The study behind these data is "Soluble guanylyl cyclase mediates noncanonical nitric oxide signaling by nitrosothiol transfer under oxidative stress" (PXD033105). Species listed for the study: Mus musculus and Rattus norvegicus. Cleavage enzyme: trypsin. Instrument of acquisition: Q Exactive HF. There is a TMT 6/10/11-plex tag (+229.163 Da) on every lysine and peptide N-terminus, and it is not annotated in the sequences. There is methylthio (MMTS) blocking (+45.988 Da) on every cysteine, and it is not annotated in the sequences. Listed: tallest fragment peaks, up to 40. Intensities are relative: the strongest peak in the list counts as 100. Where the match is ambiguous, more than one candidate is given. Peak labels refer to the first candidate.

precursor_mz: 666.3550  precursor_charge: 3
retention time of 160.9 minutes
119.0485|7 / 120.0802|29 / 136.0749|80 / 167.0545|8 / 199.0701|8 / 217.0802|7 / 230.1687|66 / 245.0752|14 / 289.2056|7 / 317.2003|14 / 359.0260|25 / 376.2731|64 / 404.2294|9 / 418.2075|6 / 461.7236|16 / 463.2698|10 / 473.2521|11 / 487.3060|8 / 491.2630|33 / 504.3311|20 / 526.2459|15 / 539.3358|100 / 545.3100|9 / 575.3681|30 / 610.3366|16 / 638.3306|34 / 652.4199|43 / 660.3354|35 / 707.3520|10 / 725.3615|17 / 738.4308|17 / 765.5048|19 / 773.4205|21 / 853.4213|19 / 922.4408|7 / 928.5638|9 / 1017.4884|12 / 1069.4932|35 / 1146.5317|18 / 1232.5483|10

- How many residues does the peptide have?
  Peptide length = 13 residues.

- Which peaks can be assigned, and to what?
  376.2731 -> y1, 539.3358 -> y2, 652.4199 -> y3, 765.5048 -> y4, 928.5638 -> y5, 317.2003 -> b1, 404.2294 -> b2, 491.2630 -> b3, 638.3306 -> b4, 725.3615 -> b5, 853.4213 -> b6, 1069.4932 -> b8, 1232.5483 -> b9, 473.2521 -> b3-H2O, 707.3520 -> b5-H2O, 922.4408 -> b7-H2O, 289.2056 -> a1, 463.2698 -> a3, 610.3366 -> a4, 199.0701 -> int SE-H2O, 217.0802 -> int SE, 120.0802 -> F immonium, 136.0749 -> Y immonium, 230.1687 -> whole tag

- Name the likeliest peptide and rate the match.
  SSSFSQSEYLIYK (confident, 99%)